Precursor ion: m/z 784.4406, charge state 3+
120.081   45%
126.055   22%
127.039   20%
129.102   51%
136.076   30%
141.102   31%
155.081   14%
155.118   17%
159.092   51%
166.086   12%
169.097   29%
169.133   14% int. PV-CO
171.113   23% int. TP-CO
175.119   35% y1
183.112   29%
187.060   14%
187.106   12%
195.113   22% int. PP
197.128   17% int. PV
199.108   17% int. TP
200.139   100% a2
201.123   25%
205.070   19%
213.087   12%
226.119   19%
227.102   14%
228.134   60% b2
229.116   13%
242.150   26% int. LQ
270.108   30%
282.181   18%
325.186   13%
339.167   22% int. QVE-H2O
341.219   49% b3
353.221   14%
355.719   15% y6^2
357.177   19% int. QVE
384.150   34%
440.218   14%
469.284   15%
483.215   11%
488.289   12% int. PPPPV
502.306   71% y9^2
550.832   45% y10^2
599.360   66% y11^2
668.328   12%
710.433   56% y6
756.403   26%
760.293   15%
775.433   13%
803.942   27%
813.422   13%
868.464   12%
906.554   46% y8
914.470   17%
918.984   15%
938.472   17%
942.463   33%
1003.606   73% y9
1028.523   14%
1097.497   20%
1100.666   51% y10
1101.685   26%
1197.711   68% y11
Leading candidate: NLLQVETPTGTPPPPVPVNPKR
Reliability: 90%
Runners-up: none
Mods: none
Chemical formula: C106H175N29O31
Error: -0.4 ppm
Matched intensity: 50%
Bonds covered: 8 of 21
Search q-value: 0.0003
Observed mass: 2350.300 Da
Order taken from the database: N1-L2, Q4-T11, P15-V16, P17-K21

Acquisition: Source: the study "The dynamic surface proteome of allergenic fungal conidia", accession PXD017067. The study profiles surface-exposed and secreted proteins of allergenic fungal conidia by trypsin shaving, comparing the Aspergillus fumigatus surface proteome across growth temperatures and germination stages, and extends the comparison to Alternaria alternata, Penicillium rubens and Cladosporium herbarum. Digestion: trypsin. The experiment used Q Exactive as its mass spectrometer.